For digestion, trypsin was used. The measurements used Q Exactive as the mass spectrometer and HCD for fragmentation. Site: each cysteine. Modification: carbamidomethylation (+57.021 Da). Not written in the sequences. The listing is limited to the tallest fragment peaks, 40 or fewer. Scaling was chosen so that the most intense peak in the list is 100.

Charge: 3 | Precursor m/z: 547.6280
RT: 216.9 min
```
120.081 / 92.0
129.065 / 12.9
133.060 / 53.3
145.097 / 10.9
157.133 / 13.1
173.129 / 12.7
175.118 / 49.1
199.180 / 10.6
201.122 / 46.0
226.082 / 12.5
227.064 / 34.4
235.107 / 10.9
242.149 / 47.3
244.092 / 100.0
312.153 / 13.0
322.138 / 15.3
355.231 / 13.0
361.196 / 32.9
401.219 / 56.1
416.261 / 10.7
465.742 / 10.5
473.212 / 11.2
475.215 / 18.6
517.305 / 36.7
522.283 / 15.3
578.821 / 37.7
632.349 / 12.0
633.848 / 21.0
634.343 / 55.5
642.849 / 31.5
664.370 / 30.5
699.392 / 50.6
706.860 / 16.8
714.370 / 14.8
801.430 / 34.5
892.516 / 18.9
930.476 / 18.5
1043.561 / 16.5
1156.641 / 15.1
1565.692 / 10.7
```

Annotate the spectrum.
* 175.118 = y1+ +R
* 416.261 = y4+ +AAV
* 517.305 = y5+ +T
* 664.370 = y6+ +F
* 801.430 = y7+ +H
* 401.219 = y7++
* 930.476 = y8+ +E
* 465.742 = y8++
* 1043.561 = y9+ +L
* 522.283 = y9++
* 1156.641 = y10+ +L
* 578.821 = y10++
* 642.849 = y11++ +Q
* 699.392 = y12++ +L
* 244.092 = b2+ +DQ
* 633.848 = y11-H2O++
* 634.343 = y11-NH3++
* 226.082 = b2-H2O+
* 227.064 = b2-NH3+
* 242.149 = int. QL
* 355.231 = int. LQL
* 120.081 = F immonium

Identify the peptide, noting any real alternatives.
#1 DQLQLLEHFTAAVR | confident

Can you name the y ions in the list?
y1, y4, y5, y6, y7, y8, y9, y10, y11 and y12.

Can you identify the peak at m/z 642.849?
Peak at m/z 642.849, assigned y11++: the last 11 residues (QLLEHFTAAVR), charge 2+.

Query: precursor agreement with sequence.
The error is -3.7 ppm relative to the theoretical m/z of 547.6300.